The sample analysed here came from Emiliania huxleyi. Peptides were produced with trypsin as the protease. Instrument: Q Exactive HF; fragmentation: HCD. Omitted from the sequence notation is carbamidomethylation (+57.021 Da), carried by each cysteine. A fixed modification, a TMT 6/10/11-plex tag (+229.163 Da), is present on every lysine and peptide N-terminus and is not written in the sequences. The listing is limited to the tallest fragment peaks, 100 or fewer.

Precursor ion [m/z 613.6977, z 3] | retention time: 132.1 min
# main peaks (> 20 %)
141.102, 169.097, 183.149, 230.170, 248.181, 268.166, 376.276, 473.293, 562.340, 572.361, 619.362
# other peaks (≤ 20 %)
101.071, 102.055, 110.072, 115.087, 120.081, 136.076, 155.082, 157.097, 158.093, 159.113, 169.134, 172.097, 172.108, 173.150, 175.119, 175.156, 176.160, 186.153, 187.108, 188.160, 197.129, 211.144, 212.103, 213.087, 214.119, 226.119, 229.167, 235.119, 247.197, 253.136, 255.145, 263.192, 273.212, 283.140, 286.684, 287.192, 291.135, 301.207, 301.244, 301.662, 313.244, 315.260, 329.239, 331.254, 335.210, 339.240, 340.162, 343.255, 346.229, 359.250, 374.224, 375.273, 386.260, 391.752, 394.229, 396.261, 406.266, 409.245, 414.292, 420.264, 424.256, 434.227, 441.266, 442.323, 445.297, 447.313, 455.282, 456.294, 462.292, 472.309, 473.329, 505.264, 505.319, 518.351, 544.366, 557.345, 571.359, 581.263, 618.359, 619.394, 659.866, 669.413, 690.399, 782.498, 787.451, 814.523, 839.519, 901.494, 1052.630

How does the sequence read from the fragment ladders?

The precursor has m/z 613.6977 and charge 3+, which gives a neutral mass of 1838.071 Da.

The y ladder begins at 19.018 (water plus a proton) and is read from the C-terminus:
y1 376.276: +357.258 = K(+229.16)
y2 505.319: +129.043 = E
y3 562.340: +57.021 = G
y4 619.362: +57.022 = G
y5 690.399: +71.037 = A
y6 787.451: +97.052 = P
y? 901.494: +114.043 = perhaps N, or G + G
Mass difference, last y ion to MH+: 937.58 = a gap that this step does not resolve

Stepping through the b ions from the N-terminus, beginning from a proton (1.007):
b1 287.192: +286.185 = G with the terminal +229.16
b2 374.224: +87.032 = S
b3 473.293: +99.069 = V
b4 572.361: +99.068 = V
b5 669.413: +97.052 = P
b6 782.498: +113.085 = L/I
b7 839.519: +57.021 = G
b? 1052.630: +213.111 = possibly G + R, or N + V (order not shown)

From b 839.519, y 901.494 and the neutral mass: 99.07 = V

Partial sequence: GSVVPLGV(114.043 Da)PAGGEK. L stands for leucine or isoleucine, which have the same mass.

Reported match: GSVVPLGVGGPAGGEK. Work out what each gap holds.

The gap of 114.043 is GG, calculated 114.043.
The whole peptide comes to 1838.067 Da, against 1838.071 measured.

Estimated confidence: near certain, 99%
Marked peaks:
376.276	y1
505.319	y2
562.340	y3
619.362	y4
690.399	y5
787.451	y6
394.229	y6 2+
901.494	y8
287.192	b1
374.224	b2
473.293	b3
572.361	b4
669.413	b5
782.498	b6
839.519	b7
1052.630	b10
359.250	y1-NH3
455.282	b3-H2O
346.229	a2
445.297	a3
544.366	a4
141.102	int. PA-CO
155.082	int. GP
157.097	int. GV
159.113	int. SV-CO
169.097	int. PA
169.134	int. VP-CO
183.149	int. PL-CO
187.108	int. SV
197.129	int. VP
211.144	int. PL
212.103	int. GGP
214.119	int. GVG
226.119	int. GPA
268.166	int. PLG
283.140	int. GGPA
424.256	int. PLGVG
102.055	imm. E
230.170	intact tag